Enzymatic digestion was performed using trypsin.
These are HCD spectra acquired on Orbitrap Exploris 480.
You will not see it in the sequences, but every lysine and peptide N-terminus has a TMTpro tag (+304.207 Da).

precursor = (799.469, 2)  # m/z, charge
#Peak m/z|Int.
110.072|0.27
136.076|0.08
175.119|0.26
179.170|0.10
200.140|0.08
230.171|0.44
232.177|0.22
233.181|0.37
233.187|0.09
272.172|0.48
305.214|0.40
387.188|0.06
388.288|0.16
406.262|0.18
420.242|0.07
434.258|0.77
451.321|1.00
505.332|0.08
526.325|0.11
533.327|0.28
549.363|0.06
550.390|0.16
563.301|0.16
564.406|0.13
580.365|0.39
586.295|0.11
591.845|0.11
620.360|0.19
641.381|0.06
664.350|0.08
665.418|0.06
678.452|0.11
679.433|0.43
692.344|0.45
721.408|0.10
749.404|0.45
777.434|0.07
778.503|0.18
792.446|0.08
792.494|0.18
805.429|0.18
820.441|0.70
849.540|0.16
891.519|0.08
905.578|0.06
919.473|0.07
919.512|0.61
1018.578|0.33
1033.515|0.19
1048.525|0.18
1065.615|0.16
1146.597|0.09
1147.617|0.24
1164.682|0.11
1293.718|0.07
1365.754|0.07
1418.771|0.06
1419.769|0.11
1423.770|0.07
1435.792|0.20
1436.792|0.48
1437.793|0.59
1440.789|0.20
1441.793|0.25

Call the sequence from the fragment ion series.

For the precursor at m/z 799.469 in charge state 2+, the neutral mass is 1596.923 Da.

y series, C-terminal end first, starting from the mass of water plus a proton (19.018):
y1 451.321: +432.303 = K(+304.21)
y2 580.365: +129.044 = E
y3 679.433: +99.068 = V
y4 778.503: +99.070 = V
y5 849.540: +71.037 = A
y7 1065.615: +216.075 = possibly C + L/I, or D + T, or E + S
y8 1164.682: +99.067 = V
Whole peptide (MH+) minus the last y ion: 433.25 = E with the terminal +304.21

b series | from N-terminus | start H+ (1.007):
b1 434.258: +433.251 = E with the terminal +304.21
b2 533.327: +99.069 = V
b3 620.360: +87.033 = S
b4 749.404: +129.044 = E
b5 820.441: +71.037 = A
b6 919.512: +99.071 = V
b7 1018.578: +99.066 = V
b8 1147.617: +129.039 = E
Remaining mass between the last b ion and MH+ - H2O: 432.30 = K(+304.21)

Answer: the peptide is EVSEAVVEK, with calculated mass 1596.922 Da.

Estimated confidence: 0.99
Ion assignments:
451.321	y1
580.365	y2
679.433	y3
778.503	y4
849.540	y5
1065.615	y7
1164.682	y8
434.258	b1
533.327	b2
620.360	b3
749.404	b4
820.441	b5
919.512	b6
1018.578	b7
1147.617	b8
406.262	a1
505.332	a2
721.408	a4
792.446	a5
891.519	a6
387.188	int. VSEA
305.214	whole tag